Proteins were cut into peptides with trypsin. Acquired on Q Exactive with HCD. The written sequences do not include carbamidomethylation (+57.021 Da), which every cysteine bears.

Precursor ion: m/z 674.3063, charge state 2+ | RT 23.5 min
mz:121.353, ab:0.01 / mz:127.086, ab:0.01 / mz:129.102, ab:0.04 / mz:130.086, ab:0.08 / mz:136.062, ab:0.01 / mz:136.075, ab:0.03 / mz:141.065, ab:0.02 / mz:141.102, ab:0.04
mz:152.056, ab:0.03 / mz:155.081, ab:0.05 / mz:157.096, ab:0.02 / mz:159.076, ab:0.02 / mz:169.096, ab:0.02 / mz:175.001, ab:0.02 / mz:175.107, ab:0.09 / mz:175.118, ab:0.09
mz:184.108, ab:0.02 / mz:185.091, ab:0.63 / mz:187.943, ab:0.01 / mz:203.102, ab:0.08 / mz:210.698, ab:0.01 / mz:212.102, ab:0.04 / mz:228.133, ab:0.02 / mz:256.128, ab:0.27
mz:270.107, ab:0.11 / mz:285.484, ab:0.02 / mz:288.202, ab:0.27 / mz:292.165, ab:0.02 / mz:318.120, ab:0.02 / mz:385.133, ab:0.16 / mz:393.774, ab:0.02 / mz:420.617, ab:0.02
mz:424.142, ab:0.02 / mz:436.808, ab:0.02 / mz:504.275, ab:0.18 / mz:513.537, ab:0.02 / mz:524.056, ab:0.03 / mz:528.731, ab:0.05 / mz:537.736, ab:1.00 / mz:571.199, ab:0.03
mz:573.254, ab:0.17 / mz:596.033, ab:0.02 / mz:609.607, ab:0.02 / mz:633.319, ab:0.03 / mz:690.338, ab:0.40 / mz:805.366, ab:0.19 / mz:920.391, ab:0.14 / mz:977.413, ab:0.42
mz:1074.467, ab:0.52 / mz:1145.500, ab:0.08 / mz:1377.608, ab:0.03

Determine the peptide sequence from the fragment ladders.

Precursor at m/z 674.3063 and 2+, hence neutral mass 1346.598 Da.

Reading the y ions from the C-terminus, with water plus a proton (19.018) as the start:
y1 175.118: +156.100 = R
y2 288.202: +113.084 = L/I
y4 504.275: +216.073 = a mass that would fit D + T, or E + S
y5 633.319: +129.044 = E
y6 690.338: +57.019 = G
y7 805.366: +115.028 = D
y8 920.391: +115.025 = D
y9 977.413: +57.022 = G
y10 1074.467: +97.054 = P
y11 1145.500: +71.033 = A
MH+ minus the last y ion: 202.11 = a gap consistent with T + T

From these steps alone: [202.11 Da]APGDDGE[216.073 Da]LR. L is written for L/I.

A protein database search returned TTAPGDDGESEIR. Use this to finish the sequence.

- TT: calculated 202.095, observed 202.11
- SE: calculated 216.075, observed 216.073
Whole peptide: calculated 1346.595 Da, measured 1346.598.

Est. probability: 0.99
Peak labels: y1 +R at 175.118, y2 +I at 288.202, y4 +SE at 504.275, y5 +E at 633.319, y6 +G at 690.338, y7 +D at 805.366, y8 +D at 920.391, y9 +G at 977.413, y10 +P at 1074.467, y10^2 at 537.736, y11 +A at 1145.500, y11^2 at 573.254, b2 +TT at 203.102, y10-H2O^2 at 528.731, b2-H2O at 185.091, b3-H2O at 256.128, a2 at 175.107, internal-PG-CO at 127.086, internal-AP-CO at 141.102, internal-PG at 155.081, internal-AP at 169.096, internal-PGD at 270.107, internal-PGDD at 385.133, internal-PGDDGE at 571.199